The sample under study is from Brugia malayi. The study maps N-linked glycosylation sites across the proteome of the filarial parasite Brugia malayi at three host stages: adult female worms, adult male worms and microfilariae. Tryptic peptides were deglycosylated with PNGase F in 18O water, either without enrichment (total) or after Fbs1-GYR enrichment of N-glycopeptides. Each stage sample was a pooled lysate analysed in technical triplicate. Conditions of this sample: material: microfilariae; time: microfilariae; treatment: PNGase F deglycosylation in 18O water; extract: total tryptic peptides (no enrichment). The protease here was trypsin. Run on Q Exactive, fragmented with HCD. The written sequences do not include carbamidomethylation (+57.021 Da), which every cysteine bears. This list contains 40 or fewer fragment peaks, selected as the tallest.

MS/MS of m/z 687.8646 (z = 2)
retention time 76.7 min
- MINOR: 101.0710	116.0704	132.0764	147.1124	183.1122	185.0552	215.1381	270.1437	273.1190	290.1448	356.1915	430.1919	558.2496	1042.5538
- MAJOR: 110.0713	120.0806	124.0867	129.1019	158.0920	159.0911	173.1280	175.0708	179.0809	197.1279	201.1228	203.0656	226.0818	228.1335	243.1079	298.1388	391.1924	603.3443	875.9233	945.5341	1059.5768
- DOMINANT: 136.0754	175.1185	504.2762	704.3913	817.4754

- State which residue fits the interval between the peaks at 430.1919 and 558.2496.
  The step is 128.0577; glutamine (Q) has residue mass 128.0586 and matches it.

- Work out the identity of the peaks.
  {"175.1185": "y1", "290.1448": "y2", "391.1924": "y3", "504.2762": "y4", "603.3443": "y5", "704.3913": "y6", "817.4754": "y7", "945.5341": "y8", "1059.5768": "y9", "203.0656": "b2", "430.1919": "b4", "558.2496": "b5", "158.0920": "y1-NH3", "273.1190": "y2-NH3", "1042.5538": "y9-NH3", "185.0552": "b2-H2O", "298.1388": "b3-H2O", "175.0708": "a2", "173.1280": "internal SL-CO", "183.1122": "internal SL-H2O", "197.1279": "internal LT-H2O", "201.1228": "internal SL", "215.1381": "internal LT", "228.1335": "internal LN", "243.1079": "internal NQ", "356.1915": "internal LNQ", "101.0710": "Imm-Q"}

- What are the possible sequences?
  * DSLNQLTVLTDR, 99%

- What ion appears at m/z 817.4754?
  The ion at m/z 817.4754 is y7, corresponding to the last 7 residues (LTVLTDR), charge 1+.

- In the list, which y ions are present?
  y1, y2, y3, y4, y5, y6, y7, y8 and y9.

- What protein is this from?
  Alpha-mannosidase (bma-aman-1, A0A0I9N571), residues 781 to 792.